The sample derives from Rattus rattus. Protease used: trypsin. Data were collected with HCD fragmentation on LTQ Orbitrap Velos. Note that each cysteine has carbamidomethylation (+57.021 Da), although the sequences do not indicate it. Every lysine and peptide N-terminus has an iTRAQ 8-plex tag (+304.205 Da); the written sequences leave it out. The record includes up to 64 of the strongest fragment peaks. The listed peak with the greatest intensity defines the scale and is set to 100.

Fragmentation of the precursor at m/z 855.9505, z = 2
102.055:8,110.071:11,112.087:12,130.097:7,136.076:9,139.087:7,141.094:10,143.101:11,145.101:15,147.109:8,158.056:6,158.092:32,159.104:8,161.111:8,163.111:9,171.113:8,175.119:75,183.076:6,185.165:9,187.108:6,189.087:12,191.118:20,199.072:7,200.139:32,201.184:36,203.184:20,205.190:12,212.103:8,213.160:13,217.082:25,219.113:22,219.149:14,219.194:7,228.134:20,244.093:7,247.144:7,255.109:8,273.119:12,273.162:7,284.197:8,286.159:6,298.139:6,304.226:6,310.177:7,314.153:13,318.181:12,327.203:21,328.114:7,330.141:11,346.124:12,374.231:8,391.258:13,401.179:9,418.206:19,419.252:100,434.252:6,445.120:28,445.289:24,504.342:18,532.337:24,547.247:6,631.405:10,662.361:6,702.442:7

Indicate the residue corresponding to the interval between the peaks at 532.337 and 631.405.
For a gap of 99.068, the match is valine (V), with residue mass 99.068.

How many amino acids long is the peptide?
It contains 13 residues.

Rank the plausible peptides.
#1 NLVAFVSEEAGDR, confident

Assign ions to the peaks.
175.119 is y(1) | 418.206 is y(4) | 547.247 is y(5) | 419.252 is b(1) | 532.337 is b(2) | 631.405 is b(3) | 702.442 is b(4) | 158.092 is y(1)-NH3 | 273.119 is y(2)-NH3 | 330.141 is y(3)-NH3 | 401.179 is y(4)-NH3 | 391.258 is a(1) | 504.342 is a(2) | 244.093 is int. AGD | 284.197 is int. LVA | 318.181 is int. VAF | 328.114 is int. SEE-H2O | 346.124 is int. SEE | 102.055 is imm E | 112.087 is imm R-NH3

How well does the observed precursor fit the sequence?
Calculation gives m/z 855.9518, hence an error of -1.6 ppm.

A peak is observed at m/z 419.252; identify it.
The ion at m/z 419.252 is b(1), corresponding to the first residue (N), charge 1+.

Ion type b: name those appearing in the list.
b1, b2, b3 and b4.